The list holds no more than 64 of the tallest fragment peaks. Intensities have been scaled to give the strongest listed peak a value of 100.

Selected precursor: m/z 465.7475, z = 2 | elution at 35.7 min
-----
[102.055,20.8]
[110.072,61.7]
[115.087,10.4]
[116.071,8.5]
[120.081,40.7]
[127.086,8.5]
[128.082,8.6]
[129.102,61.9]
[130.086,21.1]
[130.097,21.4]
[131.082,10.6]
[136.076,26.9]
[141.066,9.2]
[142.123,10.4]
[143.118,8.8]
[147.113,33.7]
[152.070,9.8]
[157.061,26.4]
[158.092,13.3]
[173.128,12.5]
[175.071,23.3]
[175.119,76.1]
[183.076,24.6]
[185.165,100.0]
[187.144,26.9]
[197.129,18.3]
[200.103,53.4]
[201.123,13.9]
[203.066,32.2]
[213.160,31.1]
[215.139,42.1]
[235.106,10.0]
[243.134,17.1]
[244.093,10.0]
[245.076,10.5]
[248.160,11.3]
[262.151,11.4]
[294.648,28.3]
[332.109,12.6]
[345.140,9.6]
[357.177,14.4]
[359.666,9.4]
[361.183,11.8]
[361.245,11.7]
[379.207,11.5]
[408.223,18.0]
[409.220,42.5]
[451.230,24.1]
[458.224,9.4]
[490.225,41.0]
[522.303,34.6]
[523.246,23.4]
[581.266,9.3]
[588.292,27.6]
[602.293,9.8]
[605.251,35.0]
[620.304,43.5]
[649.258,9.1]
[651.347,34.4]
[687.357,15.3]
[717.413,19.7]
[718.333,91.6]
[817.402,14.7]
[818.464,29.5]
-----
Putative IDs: {"LVLDEADR": "fairly high", "IVLDEADR": "very low"}
Modified residues: none
Precursor error: -1.5 ppm
Share of listed intensity explained: 28%
Precursor neutral mass: 929.480 Da
Matched peaks, assuming the first: 102.055 (immonium E), 158.092 (y(1)-NH3), 175.119 (y(1)), 185.165 (a(2)), 213.160 (b(2)), 361.183 (y(3)), 490.225 (y(4)), 605.251 (y(5)), 718.333 (y(6)), 817.402 (y(7))

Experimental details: Organism: Drosophila melanogaster. Enzyme used for proteolysis: trypsin. Recorded with HCD fragmentation (instrument: Q Exactive).